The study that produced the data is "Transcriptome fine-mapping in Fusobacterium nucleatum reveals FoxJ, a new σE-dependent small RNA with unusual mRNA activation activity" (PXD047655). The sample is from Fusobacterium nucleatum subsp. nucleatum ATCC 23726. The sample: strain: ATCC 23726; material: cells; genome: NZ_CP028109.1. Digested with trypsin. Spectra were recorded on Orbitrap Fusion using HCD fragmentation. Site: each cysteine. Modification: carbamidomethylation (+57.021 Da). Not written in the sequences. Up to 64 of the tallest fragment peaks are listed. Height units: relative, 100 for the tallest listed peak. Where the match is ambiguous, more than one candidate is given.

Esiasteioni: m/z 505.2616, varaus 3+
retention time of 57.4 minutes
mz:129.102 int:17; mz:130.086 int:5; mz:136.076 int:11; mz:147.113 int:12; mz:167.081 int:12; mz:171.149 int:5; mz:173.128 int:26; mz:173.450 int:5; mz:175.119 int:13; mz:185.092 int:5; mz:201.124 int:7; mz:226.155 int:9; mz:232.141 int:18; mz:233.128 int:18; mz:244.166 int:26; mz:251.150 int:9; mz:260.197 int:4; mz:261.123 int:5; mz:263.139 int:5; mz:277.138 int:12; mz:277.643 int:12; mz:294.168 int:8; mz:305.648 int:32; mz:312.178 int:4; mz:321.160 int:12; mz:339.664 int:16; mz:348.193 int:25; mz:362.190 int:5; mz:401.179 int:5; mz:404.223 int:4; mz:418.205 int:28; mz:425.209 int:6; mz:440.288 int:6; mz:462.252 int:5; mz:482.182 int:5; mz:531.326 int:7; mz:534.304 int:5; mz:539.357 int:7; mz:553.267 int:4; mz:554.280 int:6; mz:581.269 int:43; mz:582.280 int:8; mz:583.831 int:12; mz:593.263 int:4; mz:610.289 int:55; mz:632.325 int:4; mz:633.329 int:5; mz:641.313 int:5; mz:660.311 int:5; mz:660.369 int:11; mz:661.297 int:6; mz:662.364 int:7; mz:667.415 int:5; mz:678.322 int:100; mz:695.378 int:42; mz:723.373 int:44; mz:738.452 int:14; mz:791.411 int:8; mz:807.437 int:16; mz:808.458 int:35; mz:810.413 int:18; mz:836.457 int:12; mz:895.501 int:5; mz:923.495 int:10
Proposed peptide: RHMQGLLPYGEGR
Certainty: 0.99
Other possibilities: none in contention
PTMs: none
Chemical formula: C65H104N22O18S
Theoretical neutral mass: 1512.7620 Da
Intensity explained: 59%
Bonds covered: 10 of 12
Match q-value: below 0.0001
Source protein: Large ribosomal subunit protein bL35 (rpmI, Q8RGH1)
Protein positions: 56-68
Organism: Fusobacterium nucleatum
What each peak is:
| m/z | ion |
|---|---|
| 136.08 | Y immonium |
| 175.12 | y1+ |
| 232.14 | y2+ |
| 233.13 | int PY-CO |
| 261.12 | int PY |
| 277.14 | b4++ |
| 294.17 | b2+ |
| 305.65 | b5++ |
| 339.66 | y6++ |
| 362.19 | b6++ |
| 401.18 | y4-NH3+ |
| 418.21 | y4+ |
| 425.21 | b3+ |
| 553.27 | b4+ |
| 581.27 | y5+ |
| 593.26 | b5-NH3+ |
| 610.29 | b5+ |
| 660.31 | y6-H2O+ |
| 661.30 | y6-NH3+ |
| 678.32 | y6+ |
| 695.38 | a6+ |
| 723.37 | b6+ |
| 791.41 | y7+ |
| 808.46 | a7+ |
| 836.46 | b7+ |